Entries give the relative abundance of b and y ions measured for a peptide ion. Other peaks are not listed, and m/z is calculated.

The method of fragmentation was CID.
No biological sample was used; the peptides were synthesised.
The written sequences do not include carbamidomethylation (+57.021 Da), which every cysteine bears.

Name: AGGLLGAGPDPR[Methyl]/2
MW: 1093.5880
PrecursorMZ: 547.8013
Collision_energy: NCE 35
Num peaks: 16
189.135 40 y1
286.187 999 y2
299.171 80 b4
398.719 20 y8^2+
412.255 240 b5
469.277 70 b6
483.772 20 y10^2+
498.267 160 y4
512.283 60 y11^2+
540.314 190 b7
555.289 180 y5
597.336 110 b8
626.326 110 y6
683.347 470 y7
796.431 130 y8
809.415 759 b10

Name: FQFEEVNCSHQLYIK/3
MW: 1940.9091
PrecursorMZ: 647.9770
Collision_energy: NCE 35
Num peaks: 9
276.134 80 b2
423.203 20 b3
581.787 30 y9^2+
631.322 40 y10^2+
639.764 10 b10^2+
695.843 30 y11^2+
760.364 130 y12^2+
833.898 999 y13^2+
898.409 20 b14^2+

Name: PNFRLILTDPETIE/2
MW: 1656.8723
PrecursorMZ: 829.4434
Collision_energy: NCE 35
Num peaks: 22
261.145 10 y2
362.192 20 y3
515.273 30 b4
535.803 20 b9^2+
588.288 500 y5
628.357 60 b5
648.851 120 b11^2+
699.375 480 b12^2+
703.314 140 y6
723.896 20 y12^2+
741.441 380 b6
755.917 519 b13^2+
804.362 50 y7
854.525 340 b7
917.446 130 y8
955.572 360 b8
1030.530 20 y9
1070.599 999 b9
1296.695 100 b11
1299.715 10 y11
1397.742 40 b12
1446.784 10 y12

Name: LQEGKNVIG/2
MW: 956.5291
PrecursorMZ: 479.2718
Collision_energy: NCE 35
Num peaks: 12
189.123 90 y2
242.150 240 b2
371.193 160 b3
385.214 360 b7^2+
422.730 60 y8^2+
428.214 639 b4
441.756 999 b8^2+
556.309 40 b5
587.351 110 y6
670.352 20 b6
716.394 500 y7
769.420 480 b7

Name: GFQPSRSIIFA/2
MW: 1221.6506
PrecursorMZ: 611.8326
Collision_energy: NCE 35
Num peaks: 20
205.097 20 b2
237.123 200 y2
333.156 50 b3
350.207 50 y3
437.233 20 b8^2+
445.758 20 y8^2+
493.775 170 b9^2+
509.788 90 y9^2+
517.241 20 b5
550.324 60 y5
567.309 999 b10^2+
583.322 709 y10^2+
673.342 20 b6
706.425 10 y6
760.374 10 b7
793.457 20 y7
873.458 160 b8
890.509 370 y8
986.542 559 b9
1018.568 20 y9